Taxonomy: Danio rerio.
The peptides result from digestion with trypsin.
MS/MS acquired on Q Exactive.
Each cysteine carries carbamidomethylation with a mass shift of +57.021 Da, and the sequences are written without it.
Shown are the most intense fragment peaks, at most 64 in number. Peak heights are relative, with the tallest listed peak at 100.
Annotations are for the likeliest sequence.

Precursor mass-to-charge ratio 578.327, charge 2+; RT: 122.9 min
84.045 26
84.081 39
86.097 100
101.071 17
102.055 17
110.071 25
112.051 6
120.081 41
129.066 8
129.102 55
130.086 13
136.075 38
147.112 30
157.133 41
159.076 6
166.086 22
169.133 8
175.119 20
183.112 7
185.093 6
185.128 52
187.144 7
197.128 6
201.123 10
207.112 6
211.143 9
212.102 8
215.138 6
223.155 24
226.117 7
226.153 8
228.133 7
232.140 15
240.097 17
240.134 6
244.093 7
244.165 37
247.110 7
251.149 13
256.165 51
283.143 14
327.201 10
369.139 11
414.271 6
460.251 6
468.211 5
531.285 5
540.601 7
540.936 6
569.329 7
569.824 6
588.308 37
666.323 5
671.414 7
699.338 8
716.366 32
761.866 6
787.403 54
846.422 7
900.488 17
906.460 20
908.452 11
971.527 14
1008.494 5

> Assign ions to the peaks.
immonium L/I at 86.097; y(8) at 787.403; b(2) at 185.128; b(3) at 256.165; a(2) at 157.133; y(6) at 588.308; y(7) at 716.366; immonium E-H2O at 84.045; y(1) at 175.119; immonium E at 102.055; immonium Q at 101.071; y(9) at 900.488; y(2) at 232.140; y(10) at 971.527; y(7)-NH3 at 699.338; internal-GA at 129.066; internal-GAV at 228.133; y(4) at 460.251; y(5) at 531.285

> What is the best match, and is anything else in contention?
ALALAQGAVEGR (0.99)

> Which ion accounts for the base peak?
The signal at m/z 86.097 corresponds to immonium L/I, namely the immonium ion of leucine or isoleucine.

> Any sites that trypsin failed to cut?
Zero missed sites.